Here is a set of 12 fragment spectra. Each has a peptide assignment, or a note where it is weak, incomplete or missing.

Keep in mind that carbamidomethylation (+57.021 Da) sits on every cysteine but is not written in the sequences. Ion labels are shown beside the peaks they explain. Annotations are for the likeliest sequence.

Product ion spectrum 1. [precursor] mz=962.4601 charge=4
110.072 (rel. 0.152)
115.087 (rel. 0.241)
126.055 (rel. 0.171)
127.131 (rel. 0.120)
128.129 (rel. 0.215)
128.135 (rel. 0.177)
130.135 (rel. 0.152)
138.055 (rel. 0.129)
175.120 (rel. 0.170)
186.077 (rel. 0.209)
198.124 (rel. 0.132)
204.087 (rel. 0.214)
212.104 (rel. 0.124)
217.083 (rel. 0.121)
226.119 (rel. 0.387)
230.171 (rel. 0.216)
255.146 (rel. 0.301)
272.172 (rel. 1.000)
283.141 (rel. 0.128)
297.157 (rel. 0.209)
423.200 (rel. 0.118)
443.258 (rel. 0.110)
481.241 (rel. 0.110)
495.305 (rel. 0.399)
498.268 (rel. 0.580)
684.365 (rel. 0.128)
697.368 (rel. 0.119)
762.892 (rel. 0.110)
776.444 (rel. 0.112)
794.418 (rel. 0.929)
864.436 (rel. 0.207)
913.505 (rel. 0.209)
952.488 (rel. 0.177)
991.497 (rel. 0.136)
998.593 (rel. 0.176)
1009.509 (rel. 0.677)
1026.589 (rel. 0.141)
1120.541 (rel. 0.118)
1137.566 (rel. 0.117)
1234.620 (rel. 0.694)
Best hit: unidentified

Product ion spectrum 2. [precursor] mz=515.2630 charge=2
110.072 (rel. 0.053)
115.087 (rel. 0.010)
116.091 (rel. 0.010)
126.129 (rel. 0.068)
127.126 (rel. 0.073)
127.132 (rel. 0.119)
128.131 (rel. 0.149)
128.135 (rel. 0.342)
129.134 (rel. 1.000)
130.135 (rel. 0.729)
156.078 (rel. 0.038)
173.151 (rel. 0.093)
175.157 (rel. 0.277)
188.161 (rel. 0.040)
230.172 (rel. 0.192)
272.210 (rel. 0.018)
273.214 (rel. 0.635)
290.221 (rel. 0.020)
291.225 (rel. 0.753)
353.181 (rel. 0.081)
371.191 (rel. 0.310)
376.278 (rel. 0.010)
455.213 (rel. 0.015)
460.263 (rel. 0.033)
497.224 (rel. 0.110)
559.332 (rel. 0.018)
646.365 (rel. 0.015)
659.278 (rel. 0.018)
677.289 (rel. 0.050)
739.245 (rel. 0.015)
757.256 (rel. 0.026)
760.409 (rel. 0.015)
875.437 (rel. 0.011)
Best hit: unidentified

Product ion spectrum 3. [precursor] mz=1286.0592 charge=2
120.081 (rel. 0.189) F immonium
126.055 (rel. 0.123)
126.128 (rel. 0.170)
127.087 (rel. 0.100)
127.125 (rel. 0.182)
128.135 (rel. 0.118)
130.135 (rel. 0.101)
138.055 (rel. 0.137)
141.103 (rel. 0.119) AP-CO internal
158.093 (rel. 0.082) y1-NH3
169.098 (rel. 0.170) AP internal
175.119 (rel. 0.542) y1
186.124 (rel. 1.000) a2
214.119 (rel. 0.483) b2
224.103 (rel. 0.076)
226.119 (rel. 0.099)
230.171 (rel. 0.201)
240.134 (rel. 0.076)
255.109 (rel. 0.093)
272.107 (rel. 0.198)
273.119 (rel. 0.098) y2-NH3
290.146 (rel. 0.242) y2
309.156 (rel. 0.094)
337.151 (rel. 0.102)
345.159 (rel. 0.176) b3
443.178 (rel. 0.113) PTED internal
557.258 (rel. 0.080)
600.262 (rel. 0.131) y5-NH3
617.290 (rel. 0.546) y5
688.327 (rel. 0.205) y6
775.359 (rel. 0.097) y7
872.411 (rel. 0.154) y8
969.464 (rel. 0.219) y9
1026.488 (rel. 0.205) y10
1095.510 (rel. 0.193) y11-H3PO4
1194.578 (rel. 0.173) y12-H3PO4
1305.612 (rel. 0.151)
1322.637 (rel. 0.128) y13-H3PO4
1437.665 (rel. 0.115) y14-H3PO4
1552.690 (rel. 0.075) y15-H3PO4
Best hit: NVMSAFGLTDDQVS[Phospho]GPPSAPTEDR, 99%
Residues the ladder does not order: N1-V2, S4-S14, P20-E22

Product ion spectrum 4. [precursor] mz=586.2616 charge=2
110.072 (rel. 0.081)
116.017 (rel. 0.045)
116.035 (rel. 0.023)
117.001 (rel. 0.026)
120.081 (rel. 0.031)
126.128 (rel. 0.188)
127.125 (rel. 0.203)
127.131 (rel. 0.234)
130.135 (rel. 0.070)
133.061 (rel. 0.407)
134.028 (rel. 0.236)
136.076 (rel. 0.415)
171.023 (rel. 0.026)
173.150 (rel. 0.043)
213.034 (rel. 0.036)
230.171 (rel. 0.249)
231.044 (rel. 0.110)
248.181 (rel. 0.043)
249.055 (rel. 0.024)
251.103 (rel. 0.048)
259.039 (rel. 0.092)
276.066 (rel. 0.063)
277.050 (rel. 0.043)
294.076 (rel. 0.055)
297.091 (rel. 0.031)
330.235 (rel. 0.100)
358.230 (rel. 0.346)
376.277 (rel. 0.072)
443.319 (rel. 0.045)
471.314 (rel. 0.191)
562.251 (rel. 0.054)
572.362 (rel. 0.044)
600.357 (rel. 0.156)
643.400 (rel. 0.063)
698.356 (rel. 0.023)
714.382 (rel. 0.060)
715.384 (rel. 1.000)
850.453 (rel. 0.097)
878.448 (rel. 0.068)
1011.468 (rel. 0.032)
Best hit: no peptide assigned

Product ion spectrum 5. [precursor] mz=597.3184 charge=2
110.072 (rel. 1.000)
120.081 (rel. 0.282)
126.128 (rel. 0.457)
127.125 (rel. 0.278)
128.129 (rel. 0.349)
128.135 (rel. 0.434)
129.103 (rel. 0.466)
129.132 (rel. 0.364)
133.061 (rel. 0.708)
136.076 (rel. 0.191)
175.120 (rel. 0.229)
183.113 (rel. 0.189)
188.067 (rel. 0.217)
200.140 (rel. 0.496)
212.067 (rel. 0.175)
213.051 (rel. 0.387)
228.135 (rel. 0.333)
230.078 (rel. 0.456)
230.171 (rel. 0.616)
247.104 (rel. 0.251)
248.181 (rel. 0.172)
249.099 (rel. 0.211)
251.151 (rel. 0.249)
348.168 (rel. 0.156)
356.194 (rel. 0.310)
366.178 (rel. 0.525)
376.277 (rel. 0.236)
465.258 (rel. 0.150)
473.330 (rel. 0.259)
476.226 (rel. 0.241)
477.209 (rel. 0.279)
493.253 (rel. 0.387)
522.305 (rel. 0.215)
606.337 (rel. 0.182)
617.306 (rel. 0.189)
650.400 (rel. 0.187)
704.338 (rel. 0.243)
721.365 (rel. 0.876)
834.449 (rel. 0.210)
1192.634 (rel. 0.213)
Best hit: none found

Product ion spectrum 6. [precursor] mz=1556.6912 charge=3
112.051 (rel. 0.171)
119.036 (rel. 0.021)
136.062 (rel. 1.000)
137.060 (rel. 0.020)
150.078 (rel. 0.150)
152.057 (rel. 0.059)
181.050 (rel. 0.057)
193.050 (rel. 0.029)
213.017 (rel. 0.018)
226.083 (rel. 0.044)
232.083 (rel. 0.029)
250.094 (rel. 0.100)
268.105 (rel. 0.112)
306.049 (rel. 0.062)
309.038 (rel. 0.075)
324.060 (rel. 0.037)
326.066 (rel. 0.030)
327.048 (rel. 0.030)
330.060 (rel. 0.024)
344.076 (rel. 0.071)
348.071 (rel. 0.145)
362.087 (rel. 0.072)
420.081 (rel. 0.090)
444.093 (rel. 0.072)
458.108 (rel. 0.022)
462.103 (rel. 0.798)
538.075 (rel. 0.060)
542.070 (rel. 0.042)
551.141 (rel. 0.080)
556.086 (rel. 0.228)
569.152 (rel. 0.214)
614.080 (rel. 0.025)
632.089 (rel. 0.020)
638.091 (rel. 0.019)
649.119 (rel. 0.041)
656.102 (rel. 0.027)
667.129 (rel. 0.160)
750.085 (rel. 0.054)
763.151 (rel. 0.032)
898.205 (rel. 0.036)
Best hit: no confident match

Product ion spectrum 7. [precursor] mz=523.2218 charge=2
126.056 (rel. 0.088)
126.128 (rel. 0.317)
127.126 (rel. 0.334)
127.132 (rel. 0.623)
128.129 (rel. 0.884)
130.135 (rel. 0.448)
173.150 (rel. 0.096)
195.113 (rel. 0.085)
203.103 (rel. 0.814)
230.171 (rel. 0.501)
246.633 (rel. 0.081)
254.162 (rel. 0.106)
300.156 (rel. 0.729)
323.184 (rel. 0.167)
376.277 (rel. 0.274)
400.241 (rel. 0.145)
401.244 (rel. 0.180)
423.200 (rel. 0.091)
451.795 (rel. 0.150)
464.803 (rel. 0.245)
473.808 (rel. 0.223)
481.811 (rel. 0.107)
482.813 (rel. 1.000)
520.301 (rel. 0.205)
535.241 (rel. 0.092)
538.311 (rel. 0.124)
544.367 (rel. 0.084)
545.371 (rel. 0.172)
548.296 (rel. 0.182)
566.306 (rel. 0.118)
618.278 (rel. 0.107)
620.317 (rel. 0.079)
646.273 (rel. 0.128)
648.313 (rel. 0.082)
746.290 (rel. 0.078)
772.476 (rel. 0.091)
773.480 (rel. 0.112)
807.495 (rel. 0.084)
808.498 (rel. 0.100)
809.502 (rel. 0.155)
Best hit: no peptide assigned

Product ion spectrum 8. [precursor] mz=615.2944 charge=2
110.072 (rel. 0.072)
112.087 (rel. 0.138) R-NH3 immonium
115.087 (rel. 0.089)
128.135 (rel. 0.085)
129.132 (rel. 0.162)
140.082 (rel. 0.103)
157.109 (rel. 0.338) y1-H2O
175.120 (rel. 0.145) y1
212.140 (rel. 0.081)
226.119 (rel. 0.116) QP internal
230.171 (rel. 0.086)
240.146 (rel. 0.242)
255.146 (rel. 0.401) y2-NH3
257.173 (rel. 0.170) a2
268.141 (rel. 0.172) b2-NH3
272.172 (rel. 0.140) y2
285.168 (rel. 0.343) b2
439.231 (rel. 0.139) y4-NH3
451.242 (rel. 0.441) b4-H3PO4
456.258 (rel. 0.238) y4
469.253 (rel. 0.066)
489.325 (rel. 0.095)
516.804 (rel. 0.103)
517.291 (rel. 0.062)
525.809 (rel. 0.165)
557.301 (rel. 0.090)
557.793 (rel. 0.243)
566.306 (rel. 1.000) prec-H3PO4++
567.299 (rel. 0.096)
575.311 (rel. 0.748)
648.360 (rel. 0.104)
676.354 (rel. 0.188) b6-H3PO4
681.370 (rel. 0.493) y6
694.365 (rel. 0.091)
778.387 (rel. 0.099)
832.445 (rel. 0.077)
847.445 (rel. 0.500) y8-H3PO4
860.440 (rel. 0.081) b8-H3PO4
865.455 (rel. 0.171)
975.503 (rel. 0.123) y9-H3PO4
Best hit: RQPS[Phospho]PQPSPR, 99%
From protein: Serine/arginine repetitive matrix protein 2 (Srrm2, Q8BTI8); Residues the ladder does not order: R1-Q2, P3-S4, P5-Q6, P7-S8

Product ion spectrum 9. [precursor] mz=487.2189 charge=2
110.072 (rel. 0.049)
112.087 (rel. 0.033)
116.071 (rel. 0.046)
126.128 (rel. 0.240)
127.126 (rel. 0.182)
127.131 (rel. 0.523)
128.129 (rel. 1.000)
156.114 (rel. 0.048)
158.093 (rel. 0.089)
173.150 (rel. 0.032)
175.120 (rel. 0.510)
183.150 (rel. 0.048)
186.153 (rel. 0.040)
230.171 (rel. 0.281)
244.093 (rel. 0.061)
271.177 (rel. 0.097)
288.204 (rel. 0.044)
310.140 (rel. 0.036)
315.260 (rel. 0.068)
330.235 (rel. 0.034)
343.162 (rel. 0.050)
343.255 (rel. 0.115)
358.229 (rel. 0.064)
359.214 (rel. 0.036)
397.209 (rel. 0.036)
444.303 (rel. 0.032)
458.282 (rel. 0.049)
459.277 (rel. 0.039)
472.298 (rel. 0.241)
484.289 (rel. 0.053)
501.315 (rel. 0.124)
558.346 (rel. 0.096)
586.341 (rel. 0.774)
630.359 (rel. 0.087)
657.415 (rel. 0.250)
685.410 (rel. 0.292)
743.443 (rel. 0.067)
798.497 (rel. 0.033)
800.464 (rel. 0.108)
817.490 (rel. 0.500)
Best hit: no reliable match

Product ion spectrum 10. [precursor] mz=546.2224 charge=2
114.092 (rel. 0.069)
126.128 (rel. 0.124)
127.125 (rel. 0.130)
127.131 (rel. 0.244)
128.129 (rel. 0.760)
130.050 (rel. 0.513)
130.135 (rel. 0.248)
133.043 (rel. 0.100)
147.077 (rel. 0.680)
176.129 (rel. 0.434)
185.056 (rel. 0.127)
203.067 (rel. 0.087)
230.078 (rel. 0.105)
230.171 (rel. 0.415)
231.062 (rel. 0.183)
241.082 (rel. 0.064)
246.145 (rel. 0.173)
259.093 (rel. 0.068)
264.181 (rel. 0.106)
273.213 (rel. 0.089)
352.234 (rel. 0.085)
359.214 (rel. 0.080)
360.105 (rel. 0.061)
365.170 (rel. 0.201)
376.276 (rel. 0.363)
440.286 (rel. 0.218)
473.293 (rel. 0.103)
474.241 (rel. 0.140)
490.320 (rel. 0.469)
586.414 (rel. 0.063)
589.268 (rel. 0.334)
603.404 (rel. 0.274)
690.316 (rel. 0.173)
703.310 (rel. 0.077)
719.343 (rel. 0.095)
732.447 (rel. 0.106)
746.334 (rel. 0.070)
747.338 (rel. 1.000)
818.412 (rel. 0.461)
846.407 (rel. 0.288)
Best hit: not identified

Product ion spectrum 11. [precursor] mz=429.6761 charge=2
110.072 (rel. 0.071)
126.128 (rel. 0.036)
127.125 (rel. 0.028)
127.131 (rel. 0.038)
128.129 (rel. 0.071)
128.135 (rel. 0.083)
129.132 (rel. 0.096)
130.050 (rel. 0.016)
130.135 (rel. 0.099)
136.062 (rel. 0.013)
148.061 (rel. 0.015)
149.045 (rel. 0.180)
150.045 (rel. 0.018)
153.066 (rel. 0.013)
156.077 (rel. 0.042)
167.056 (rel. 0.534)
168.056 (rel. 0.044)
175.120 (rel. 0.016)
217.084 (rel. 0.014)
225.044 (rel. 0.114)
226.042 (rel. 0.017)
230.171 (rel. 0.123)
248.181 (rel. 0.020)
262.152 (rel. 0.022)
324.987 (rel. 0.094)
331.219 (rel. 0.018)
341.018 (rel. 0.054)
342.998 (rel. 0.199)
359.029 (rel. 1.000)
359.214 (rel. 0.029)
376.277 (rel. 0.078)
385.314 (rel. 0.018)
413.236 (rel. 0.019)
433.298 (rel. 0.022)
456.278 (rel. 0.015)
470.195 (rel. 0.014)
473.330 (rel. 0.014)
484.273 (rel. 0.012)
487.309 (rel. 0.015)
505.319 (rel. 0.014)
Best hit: unidentified

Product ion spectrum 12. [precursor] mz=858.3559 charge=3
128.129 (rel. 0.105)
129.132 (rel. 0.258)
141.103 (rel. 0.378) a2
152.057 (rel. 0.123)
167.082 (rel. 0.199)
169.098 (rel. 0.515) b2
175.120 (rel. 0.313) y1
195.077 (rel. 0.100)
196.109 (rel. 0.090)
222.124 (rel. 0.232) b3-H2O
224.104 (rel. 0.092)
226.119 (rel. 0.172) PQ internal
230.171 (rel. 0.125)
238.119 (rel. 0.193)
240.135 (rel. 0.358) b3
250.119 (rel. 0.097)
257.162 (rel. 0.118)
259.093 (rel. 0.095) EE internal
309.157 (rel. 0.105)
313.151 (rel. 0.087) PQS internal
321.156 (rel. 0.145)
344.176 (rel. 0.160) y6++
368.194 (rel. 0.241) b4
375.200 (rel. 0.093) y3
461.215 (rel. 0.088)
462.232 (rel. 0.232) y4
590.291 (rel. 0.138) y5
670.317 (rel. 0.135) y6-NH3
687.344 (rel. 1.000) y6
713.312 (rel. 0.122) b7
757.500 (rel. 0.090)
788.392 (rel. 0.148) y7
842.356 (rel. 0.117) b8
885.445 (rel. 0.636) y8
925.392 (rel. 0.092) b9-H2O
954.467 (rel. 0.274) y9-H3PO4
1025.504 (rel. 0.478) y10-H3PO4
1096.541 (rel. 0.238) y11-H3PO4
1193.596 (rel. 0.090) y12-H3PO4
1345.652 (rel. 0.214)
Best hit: PAAQSEEETATS[Phospho]PAAS[Phospho]PTPQSAER, 70%; else PAAQSEEETAT[Phospho]SPAAS[Phospho]PTPQSAER, 15%; else PAAQSEEET[Phospho]ATSPAAS[Phospho]PTPQSAER, 10%
The site of the modification is ambiguous.
From protein: Eukaryotic translation initiation factor 3 subunit B (Eif3b, Q8JZQ9)

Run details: Sample from Mus musculus. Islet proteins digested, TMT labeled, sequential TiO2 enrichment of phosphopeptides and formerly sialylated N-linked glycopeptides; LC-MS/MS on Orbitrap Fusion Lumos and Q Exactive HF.